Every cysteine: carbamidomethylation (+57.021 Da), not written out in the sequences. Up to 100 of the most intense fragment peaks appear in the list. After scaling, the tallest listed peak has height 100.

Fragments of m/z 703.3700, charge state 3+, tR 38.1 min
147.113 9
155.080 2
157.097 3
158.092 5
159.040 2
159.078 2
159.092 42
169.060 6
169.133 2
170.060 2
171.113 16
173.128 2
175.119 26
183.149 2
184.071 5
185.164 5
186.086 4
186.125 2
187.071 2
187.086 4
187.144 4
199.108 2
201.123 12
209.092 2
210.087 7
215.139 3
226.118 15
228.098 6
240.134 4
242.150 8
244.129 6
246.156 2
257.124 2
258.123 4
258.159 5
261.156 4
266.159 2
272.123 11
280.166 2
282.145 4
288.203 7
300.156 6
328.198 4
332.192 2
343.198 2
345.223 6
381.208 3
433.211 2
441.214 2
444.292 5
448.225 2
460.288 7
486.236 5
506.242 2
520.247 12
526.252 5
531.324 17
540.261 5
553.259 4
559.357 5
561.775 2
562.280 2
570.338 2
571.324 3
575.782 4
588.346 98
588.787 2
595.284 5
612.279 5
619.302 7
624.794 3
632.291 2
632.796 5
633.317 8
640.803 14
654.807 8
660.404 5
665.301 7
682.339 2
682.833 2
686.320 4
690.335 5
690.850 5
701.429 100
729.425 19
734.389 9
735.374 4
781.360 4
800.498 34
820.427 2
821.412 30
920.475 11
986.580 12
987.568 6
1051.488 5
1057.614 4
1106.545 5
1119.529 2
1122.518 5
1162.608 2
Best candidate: [Carbamyl]-DIQQHKEEAWVIGSVVAR
Reliability: firm, 99%
Mods: carbamylation on the N-terminus; Molecular formula: C92H146N28O29; Precursor error: +3.4 ppm; Measured neutral mass: 2107.088 Da; Residues whose order the peaks leave open: Q3-H5, K6-E8
Peak identities:
158.092 → y1-NH3
159.040 → b1
159.092 → imm(W)
171.113 → internal IG
175.119 → y1
242.150 → internal IQ
244.129 → a2
246.156 → y2
257.124 → internal QQ
258.123 → internal AW
266.159 → internal HK
272.123 → b2
328.198 → y3-NH3
343.198 → internal GSVV
345.223 → y3
444.292 → y4
486.236 → internal EAWV
531.324 → y5
570.338 → y6-H2O
571.324 → y6-NH3
588.346 → y6
654.807 → b10++
665.301 → b5
701.429 → y7
800.498 → y8
986.580 → y9
1051.488 → b8
1057.614 → y10
1122.518 → b9

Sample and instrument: Species sampled: Homo sapiens. Sample details: material: lung tissue; clinical group: lung squamous cell carcinoma tumor; method: label-free LC-MS/MS, Q Exactive, basic reversed-phase fractionation; fraction: bRPLC fraction 07. The peptides result from digestion with trypsin. The method of fragmentation was HCD.